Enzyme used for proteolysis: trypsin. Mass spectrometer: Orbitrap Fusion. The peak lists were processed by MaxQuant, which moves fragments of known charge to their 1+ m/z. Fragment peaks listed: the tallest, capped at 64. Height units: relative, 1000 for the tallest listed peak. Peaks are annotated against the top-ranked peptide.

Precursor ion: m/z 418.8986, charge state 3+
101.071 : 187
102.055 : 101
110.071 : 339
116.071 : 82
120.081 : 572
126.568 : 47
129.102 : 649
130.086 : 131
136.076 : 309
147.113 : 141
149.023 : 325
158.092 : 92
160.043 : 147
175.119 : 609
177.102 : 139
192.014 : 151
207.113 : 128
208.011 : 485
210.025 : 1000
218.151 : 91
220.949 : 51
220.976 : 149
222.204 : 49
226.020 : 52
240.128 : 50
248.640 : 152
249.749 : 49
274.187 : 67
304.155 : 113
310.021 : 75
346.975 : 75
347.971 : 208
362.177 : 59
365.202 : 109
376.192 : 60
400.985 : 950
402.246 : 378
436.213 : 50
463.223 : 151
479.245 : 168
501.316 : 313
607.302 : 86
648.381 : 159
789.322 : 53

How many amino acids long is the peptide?
10 residues.

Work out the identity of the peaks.
- 175.119: y1
- 274.187: y2
- 402.246: y3
- 501.316: y4
- 648.381: y5
- 365.202: b3
- 479.245: b4
- 240.128: b4^2
- 607.302: b5
- 304.155: b5^2
- 158.092: y1-NH3
- 101.071: imm(Q)
- 110.071: imm(H)
- 120.081: imm(F)

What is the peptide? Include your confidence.
ARHNQFVQVR (firm, 99%)